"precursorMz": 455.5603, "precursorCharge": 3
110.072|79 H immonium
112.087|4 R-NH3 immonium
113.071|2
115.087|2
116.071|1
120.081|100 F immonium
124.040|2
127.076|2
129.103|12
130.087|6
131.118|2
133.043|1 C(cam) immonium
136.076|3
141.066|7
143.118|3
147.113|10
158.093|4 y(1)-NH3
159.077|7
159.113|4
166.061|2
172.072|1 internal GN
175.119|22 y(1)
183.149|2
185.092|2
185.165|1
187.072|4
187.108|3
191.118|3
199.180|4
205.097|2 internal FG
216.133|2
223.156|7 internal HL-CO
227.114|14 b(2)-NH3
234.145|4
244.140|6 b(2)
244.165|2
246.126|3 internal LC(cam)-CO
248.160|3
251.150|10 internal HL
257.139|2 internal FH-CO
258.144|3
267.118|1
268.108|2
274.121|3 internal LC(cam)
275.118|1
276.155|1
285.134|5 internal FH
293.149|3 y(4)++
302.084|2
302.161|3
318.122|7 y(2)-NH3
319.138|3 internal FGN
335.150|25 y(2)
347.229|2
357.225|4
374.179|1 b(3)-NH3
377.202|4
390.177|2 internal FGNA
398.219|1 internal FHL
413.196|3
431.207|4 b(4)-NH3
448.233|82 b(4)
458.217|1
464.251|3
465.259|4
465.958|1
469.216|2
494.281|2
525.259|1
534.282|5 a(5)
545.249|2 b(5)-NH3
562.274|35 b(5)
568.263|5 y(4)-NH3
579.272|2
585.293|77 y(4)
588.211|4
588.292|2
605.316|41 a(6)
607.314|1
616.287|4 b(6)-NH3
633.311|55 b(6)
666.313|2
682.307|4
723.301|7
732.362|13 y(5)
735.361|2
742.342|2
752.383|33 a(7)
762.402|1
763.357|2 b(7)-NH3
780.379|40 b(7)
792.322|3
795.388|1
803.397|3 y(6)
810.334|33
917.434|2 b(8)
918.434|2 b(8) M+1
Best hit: SRFGNAFHLC(cam)R
Estimated confidence: secure
Modified residues: carbamidomethylation on C10; Elemental formula: C59H89N21O15S; Monoisotopic mass: 1363.6568 Da; Mass error: +1.7 ppm; Backbone bonds with an ion: 8 of 10; Observed mass: 1363.659 Da

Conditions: The sample was prepared from Homo sapiens. The protease used was trypsin. Tandem mass spectra were obtained by HCD.